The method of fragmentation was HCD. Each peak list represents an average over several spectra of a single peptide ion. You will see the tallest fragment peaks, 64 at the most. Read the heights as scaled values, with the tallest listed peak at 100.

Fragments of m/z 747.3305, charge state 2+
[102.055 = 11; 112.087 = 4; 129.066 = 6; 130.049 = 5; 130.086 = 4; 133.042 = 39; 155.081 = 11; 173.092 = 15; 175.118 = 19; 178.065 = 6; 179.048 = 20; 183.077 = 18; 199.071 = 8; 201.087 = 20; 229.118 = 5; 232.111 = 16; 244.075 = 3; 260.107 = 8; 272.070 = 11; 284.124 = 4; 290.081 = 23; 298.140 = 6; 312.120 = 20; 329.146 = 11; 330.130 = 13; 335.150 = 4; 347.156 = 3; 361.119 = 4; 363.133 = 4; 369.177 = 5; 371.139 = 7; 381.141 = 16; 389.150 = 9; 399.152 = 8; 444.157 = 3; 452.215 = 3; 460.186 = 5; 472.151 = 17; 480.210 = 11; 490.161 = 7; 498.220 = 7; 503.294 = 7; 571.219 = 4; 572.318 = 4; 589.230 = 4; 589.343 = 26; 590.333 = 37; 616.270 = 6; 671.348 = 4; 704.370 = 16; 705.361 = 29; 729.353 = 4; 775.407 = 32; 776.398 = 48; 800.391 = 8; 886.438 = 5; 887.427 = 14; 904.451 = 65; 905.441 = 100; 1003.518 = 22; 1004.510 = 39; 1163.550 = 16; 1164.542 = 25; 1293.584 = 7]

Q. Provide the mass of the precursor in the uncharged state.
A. Mass (neutral) 1492.646 Da, computed as (m/z − 1.00728) × 2.

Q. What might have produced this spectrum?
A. EAEC(cam)VEADSGRLAS
How sure: high

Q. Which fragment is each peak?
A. 905.441 y(9) | 776.398 y(8) | 133.042 Imm-C(cam) | 1004.510 y(10) | 590.333 y(6) | 705.361 y(7) | 1164.542 y(11) | 290.081 internal EC(cam) | 201.087 b(2) | 312.120 b(3)-H2O | 183.077 b(2)-H2O | 472.151 b(4)-H2O | 232.111 internal C(cam)V-CO | 173.092 a(2) | 887.427 y(9)-H2O | 330.130 b(3) | 102.055 a(1) | 272.070 internal EC(cam)-H2O | 389.150 internal EC(cam)V | 260.107 internal C(cam)V | 490.161 b(4) | 371.139 internal EC(cam)V-H2O | 1293.584 y(12) | 503.294 y(5) | 460.186 internal AEC(cam)V | 229.118 internal VE | 361.119 internal AEC(cam) | 571.219 b(5)-H2O | 589.230 b(5) | 112.087 Imm-R-NH3 | 572.318 y(6)-H2O